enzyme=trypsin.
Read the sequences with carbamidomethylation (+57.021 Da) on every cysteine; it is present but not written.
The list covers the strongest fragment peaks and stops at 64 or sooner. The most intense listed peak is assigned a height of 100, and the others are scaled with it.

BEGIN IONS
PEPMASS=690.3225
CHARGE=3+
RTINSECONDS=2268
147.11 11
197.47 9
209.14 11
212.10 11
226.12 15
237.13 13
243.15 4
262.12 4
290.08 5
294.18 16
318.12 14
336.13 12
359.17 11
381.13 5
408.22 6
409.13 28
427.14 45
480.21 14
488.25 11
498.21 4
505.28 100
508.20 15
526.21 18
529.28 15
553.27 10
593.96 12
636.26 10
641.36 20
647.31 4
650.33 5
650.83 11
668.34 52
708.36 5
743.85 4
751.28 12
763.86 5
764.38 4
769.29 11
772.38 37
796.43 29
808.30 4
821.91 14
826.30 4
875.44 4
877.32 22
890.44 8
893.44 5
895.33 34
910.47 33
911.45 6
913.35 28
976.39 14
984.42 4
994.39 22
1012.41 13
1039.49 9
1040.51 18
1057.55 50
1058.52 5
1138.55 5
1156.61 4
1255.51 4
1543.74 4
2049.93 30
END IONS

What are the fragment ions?
505.28: y4 | 668.34: y5 | 1057.55: y8 | 427.14: b3 | 772.38: y14++ | 895.33: b9-H2O | 910.47: y7 | 796.43: y6 | 913.35: b9 | 409.13: b3-H2O | 994.39: b10-H2O | 1040.51: y8-NH3 | 526.21: b4 | 294.18: y2 | 529.28: y8++ | 508.20: b4-H2O | 821.91: y15++ | 1012.41: b10 | 237.13: internal-HV | 593.96: y16+++ | 751.28: b7-H2O | 650.83: y11++ | 212.10: internal-PN | 359.17: internal-PNF | 147.11: y1 | 769.29: b7 | 209.14: internal-HV-CO | 488.25: y4-NH3 | 636.26: b6-H2O | 553.27: internal-FNKY | 890.44: y16++ | 408.22: y3 | 763.86: y14-NH3++ | 893.44: y7-NH3 | 290.08: b2 | 708.36: y12++ | 1156.61: y9 | 498.21: a4 | 647.31: y17+++ | 826.30: b8 | 243.15: internal-NK | 984.42: a10 | 1543.74: y14 | 262.12: internal-FN | 1255.51: b12-H2O | 808.30: b8-H2O

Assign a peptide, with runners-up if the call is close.
ECHVGADGSVFNKYPNFK (prob. 99%)